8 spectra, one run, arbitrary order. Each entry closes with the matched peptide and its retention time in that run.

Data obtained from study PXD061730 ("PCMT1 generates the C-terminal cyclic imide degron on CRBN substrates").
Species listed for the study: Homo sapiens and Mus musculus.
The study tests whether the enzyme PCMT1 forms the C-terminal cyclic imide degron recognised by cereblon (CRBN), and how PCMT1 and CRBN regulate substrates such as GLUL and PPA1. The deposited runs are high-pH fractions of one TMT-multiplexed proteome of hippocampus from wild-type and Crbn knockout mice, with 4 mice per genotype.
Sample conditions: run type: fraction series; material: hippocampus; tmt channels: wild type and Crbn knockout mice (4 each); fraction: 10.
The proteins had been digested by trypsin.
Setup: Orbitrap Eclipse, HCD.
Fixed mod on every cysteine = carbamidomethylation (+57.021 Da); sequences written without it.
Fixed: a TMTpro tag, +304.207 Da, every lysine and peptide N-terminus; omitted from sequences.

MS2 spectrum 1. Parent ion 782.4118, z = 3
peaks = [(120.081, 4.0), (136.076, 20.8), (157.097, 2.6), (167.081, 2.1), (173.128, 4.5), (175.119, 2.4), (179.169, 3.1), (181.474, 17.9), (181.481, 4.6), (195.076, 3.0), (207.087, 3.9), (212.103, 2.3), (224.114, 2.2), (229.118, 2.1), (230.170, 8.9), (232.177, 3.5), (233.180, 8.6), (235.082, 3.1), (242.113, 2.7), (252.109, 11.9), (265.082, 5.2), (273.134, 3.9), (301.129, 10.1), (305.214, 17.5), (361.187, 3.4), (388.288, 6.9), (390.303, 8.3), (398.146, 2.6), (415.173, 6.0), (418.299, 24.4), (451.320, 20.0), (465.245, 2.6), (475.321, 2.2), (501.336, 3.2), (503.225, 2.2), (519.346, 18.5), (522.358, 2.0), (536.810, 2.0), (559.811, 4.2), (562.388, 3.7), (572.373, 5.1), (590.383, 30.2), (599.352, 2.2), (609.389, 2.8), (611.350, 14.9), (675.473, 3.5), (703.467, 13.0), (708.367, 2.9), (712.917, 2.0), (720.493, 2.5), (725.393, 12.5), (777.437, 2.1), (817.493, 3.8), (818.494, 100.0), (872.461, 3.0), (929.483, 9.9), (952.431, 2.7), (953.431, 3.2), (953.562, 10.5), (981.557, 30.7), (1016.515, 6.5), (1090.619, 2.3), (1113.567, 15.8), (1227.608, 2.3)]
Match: LTALDYHNPSGFNCK (firm)
Identified fragments:
- y1, 451.320
- y2, 611.350
- y3, 725.393
- y4, 872.461
- y5, 929.483
- y5++, 465.245
- y6, 1016.515
- y7, 1113.567
- y8, 1227.608
- b1, 418.299
- b2, 519.346
- b3, 590.383
- b4, 703.467
- b5, 818.494
- b6, 981.557
- b7++, 559.811
- y3-NH3, 708.367
- b2-H2O, 501.336
- b3-H2O, 572.373
- a1, 390.303
- a3, 562.388
- a4, 675.473
- a6, 953.562
- int NP, 212.103
- int HN-CO, 224.114
- int LD, 229.118
- int PSG, 242.113
- int HN, 252.109
- int YH-CO, 273.134
- int YH, 301.129
- int YHN, 415.173
- int PSGFN, 503.225
- Imm-F, 120.081
- Imm-Y, 136.076
- intact tag, 305.214
Elution time: 112.9 minutes

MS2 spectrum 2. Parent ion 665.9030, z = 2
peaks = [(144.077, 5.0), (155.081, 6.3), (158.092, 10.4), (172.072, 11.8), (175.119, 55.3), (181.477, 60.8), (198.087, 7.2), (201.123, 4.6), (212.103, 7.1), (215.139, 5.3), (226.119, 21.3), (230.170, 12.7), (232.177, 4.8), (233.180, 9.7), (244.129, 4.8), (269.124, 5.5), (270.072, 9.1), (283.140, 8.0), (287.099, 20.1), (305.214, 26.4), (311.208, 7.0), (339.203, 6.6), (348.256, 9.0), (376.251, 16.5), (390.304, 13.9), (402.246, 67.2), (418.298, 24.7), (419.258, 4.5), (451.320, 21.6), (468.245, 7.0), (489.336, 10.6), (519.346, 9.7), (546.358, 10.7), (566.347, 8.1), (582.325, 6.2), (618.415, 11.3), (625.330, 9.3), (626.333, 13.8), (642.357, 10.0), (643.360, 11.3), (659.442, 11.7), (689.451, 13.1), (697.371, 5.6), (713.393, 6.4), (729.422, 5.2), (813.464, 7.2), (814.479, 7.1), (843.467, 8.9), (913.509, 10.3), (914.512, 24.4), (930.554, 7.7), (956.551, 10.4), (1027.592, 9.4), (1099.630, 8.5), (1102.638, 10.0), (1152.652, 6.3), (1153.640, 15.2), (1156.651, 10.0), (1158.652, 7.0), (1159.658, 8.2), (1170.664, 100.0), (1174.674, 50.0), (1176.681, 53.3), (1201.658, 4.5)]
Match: ITVAPGALER (firm)
Identified fragments:
- y1, 175.119
- y6, 642.357
- y7, 713.393
- y9, 913.509
- b1, 418.298
- b2, 519.346
- b3, 618.415
- b4, 689.451
- y1-NH3, 158.092
- y6-NH3, 625.330
- a1, 390.304
- intact tag, 305.214
Elution time: 96.7 minutes

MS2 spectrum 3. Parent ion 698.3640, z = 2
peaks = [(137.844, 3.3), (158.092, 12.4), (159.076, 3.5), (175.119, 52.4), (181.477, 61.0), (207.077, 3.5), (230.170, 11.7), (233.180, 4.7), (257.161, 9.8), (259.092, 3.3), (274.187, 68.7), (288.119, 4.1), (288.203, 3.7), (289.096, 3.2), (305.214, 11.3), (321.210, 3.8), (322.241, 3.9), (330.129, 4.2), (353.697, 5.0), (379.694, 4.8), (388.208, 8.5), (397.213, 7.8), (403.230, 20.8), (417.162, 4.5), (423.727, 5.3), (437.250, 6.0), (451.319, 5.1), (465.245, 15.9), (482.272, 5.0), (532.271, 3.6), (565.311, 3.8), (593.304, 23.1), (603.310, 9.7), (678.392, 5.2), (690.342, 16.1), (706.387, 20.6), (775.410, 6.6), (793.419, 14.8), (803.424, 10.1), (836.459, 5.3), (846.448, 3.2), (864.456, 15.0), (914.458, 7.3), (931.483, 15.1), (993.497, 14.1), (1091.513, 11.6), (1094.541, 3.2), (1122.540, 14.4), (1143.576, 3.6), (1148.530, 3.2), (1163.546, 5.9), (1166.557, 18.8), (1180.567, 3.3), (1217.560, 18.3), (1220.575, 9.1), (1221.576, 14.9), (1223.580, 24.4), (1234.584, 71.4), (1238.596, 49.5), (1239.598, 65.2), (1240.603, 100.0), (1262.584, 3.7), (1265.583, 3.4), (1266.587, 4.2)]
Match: CQLSAEEVR (firm)
Identified fragments:
- y1, 175.119
- y2, 274.187
- y3, 403.230
- y4, 532.271
- y5, 603.310
- y6, 690.342
- y7, 803.424
- y8, 931.483
- b1, 465.245
- b2, 593.304
- b3, 706.387
- b4, 793.419
- b5, 864.456
- b6, 993.497
- b7, 1122.540
- y1-NH3, 158.092
- y2-NH3, 257.161
- y8-NH3, 914.458
- b4-H2O, 775.410
- b5-H2O, 846.448
- a1, 437.250
- a2, 565.311
- a3, 678.392
- a5, 836.459
- a7, 1094.541
- int SAE, 288.119
- int AEE, 330.129
- int SAEE, 417.162
- intact tag, 305.214
Elution time: 69.1 minutes

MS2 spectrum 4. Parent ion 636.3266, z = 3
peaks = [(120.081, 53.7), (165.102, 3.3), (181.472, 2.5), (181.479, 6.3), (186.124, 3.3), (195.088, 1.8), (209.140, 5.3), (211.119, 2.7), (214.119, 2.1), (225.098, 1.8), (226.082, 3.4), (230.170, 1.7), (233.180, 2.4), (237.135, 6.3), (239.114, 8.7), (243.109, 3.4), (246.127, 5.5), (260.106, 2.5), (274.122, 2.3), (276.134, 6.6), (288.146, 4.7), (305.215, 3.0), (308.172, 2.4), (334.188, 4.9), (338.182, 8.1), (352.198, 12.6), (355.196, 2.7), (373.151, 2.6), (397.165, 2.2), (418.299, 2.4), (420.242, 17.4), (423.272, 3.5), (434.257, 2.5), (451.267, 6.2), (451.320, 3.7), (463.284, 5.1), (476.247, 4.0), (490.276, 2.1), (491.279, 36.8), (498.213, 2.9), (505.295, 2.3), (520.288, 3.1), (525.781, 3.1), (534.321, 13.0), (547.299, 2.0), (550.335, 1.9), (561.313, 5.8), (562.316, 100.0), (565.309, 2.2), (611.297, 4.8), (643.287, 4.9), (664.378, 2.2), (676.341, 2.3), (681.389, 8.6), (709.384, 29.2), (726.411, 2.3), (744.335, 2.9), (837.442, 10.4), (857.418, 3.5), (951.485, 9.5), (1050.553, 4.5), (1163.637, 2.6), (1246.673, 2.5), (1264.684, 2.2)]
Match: DAAFQNVLTHVCLD (firm)
Identified fragments:
- y5, 643.287
- y6, 744.335
- y7, 857.418
- b1, 420.242
- b2, 491.279
- b3, 562.316
- b4, 709.384
- b5, 837.442
- b6, 951.485
- b7, 1050.553
- b8, 1163.637
- b9, 1264.684
- b9-H2O, 1246.673
- a2, 463.284
- a3, 534.321
- a4, 681.389
- int NV-CO, 186.124
- int HV-CO, 209.140
- int TH-CO, 211.119
- int NV, 214.119
- int HV, 237.135
- int TH, 239.114
- int QN, 243.109
- int CL-CO, 246.127
- int VC, 260.106
- int CL, 274.122
- int FQ, 276.134
- int LTH-H2O, 334.188
- int THV, 338.182
- int LTH, 352.198
- int HVC, 397.165
- int VLTH, 451.267
- int THVC, 498.213
- Imm-F, 120.081
- intact tag, 305.215
Elution time: 137.8 minutes

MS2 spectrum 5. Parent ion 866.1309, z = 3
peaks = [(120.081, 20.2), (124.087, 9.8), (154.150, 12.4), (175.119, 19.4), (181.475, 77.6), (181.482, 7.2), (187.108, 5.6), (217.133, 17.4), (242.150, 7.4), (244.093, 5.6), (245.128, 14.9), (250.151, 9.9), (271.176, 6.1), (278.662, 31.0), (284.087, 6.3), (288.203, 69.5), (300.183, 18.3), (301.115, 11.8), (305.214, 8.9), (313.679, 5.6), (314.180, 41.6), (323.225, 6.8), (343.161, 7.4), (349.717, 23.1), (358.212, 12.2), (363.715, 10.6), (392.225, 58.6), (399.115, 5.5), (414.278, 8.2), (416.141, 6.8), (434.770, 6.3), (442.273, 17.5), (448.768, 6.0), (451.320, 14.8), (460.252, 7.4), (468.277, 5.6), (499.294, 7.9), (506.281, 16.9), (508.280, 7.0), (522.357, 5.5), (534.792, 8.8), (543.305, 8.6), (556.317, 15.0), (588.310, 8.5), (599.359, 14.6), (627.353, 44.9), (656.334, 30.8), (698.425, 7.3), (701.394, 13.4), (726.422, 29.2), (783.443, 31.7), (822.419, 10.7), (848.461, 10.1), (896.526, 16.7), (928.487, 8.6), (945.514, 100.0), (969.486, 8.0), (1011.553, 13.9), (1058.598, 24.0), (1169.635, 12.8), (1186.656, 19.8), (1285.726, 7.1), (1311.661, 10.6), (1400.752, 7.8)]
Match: HGGAVGIDGQDVQLPFLQGDLR (firm)
Identified fragments:
- y1, 175.119
- y2, 288.203
- y4, 460.252
- y5, 588.310
- y6, 701.394
- y7, 848.461
- y8, 945.514
- y9, 1058.598
- y10, 1186.656
- y11, 1285.726
- y12, 1400.752
- b1, 442.273
- b2, 499.294
- b2++, 250.151
- b3, 556.317
- b3++, 278.662
- b4, 627.353
- b4++, 314.180
- b5, 726.422
- b5++, 363.715
- b6, 783.443
- b6++, 392.225
- b7, 896.526
- b7++, 448.768
- b8, 1011.553
- b8++, 506.281
- b9++, 534.792
- b11, 1311.661
- b11++, 656.334
- y2-NH3, 271.176
- y8-NH3, 928.487
- y10-NH3, 1169.635
- a1, 414.278
- a4, 599.359
- a5, 698.425
- int PF-CO, 217.133
- int QL, 242.150
- int QD, 244.093
- int PF, 245.128
- int DGQ, 301.115
- int QDV, 343.161
- int LPF, 358.212
- int DGQD, 416.141
- Imm-F, 120.081
- intact tag, 305.214
Elution time: 141.0 minutes

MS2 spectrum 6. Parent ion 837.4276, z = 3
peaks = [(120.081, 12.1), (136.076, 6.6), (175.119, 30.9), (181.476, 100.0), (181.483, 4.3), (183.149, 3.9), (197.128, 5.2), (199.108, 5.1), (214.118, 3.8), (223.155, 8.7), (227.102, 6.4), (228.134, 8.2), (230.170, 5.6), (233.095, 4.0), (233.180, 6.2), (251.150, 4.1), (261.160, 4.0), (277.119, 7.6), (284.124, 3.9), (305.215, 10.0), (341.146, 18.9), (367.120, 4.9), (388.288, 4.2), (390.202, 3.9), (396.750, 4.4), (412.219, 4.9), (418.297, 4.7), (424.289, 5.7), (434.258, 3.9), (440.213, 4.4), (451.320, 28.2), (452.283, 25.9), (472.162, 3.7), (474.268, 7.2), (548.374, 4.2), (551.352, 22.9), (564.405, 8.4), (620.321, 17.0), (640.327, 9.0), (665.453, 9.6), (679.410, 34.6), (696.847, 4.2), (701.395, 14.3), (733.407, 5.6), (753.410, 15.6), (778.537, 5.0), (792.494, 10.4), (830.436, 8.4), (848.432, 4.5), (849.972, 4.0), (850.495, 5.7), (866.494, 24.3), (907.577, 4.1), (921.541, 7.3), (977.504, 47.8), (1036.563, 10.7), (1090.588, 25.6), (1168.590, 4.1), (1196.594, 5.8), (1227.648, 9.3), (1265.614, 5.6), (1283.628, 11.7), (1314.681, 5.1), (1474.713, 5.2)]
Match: FVQLEDCSHIFEVQALDR (firm)
Identified fragments:
- y1, 175.119
- y4, 474.268
- y6, 701.395
- y7, 830.436
- y8, 977.504
- y9, 1090.588
- y10, 1227.648
- y11, 1314.681
- y12, 1474.713
- b1, 452.283
- b2, 551.352
- b3, 679.410
- b4, 792.494
- b5, 921.541
- b6, 1036.563
- b7, 1196.594
- b8, 1283.628
- b17++, 1168.590
- b8-H2O, 1265.614
- a1, 424.289
- int HI-CO, 223.155
- int VQ, 228.134
- int HI, 251.150
- int IF, 261.160
- int FE, 277.119
- int IFE, 390.202
- Imm-F, 120.081
- intact tag, 305.215
Elution time: 143.9 minutes

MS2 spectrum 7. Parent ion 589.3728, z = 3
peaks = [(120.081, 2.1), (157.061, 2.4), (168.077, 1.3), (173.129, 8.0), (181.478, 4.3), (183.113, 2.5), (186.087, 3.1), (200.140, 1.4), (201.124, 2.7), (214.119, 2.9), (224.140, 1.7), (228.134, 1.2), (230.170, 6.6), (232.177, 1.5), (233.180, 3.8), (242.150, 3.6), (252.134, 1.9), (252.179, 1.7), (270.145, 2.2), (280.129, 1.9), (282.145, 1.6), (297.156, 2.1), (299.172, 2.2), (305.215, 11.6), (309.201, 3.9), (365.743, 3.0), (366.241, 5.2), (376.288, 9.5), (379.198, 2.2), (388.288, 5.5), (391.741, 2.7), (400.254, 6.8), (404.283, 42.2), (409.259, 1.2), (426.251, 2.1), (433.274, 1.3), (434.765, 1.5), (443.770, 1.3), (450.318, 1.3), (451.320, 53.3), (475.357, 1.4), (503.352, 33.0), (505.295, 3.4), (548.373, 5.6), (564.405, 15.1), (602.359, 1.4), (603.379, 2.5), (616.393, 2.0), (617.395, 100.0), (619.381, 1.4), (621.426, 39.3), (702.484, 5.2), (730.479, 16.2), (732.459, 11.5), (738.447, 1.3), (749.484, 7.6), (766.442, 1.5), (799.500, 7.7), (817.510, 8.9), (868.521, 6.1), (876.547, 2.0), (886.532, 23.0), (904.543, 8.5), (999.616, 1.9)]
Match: VVNISSLQGLK (firm)
Identified fragments:
- y1, 451.320
- y2, 564.405
- y3, 621.426
- y4, 749.484
- b1, 404.283
- b2, 503.352
- b3, 617.395
- b4, 730.479
- b5, 817.510
- b6, 904.543
- y4-NH3, 732.459
- b5-H2O, 799.500
- b6-H2O, 886.532
- b7-H2O, 999.616
- a1, 376.288
- a2, 475.357
- a4, 702.484
- a6, 876.547
- int IS-CO, 173.129
- int IS-H2O, 183.113
- int QG, 186.087
- int NI-CO, 200.140
- int IS, 201.124
- int VN, 214.119
- int NI, 228.134
- int LQ, 242.150
- int LQG, 299.172
- intact tag, 305.215
Elution time: 129.8 minutes

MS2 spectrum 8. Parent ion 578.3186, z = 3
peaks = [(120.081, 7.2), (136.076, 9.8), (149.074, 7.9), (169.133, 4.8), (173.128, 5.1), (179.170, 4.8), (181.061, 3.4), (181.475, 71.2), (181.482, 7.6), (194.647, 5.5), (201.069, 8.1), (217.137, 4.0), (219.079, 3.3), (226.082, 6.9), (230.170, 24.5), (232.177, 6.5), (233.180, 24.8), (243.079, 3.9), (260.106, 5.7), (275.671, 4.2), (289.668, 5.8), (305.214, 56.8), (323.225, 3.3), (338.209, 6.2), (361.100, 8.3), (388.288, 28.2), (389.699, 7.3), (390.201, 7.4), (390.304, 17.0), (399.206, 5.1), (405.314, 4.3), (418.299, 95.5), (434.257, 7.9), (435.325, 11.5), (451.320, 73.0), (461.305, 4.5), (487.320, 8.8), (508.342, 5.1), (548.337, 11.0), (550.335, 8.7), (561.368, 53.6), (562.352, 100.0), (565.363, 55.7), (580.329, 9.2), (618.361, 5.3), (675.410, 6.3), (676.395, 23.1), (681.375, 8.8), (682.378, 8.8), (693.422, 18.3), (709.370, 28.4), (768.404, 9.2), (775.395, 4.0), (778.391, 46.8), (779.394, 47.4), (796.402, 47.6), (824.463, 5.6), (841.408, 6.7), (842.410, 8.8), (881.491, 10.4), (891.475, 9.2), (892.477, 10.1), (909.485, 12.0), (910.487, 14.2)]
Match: LCMSLMQNK (firm)
Identified fragments:
- y1, 451.320
- y2, 565.363
- y3, 693.422
- y4, 824.463
- b1, 418.299
- b3, 709.370
- b4, 796.402
- b5, 909.485
- y2-NH3, 548.337
- y3-H2O, 675.410
- y3-NH3, 676.395
- b4-H2O, 778.391
- b5-H2O, 891.475
- a1, 390.304
- a2, 550.335
- a3, 681.375
- a4, 768.404
- a5, 881.491
- int MS-H2O, 201.069
- int MS, 219.079
- int MQ, 260.106
- intact tag, 305.214
- b4-H2O isotope, 779.394
- b5-H2O isotope, 892.477
Elution time: 119.0 minutes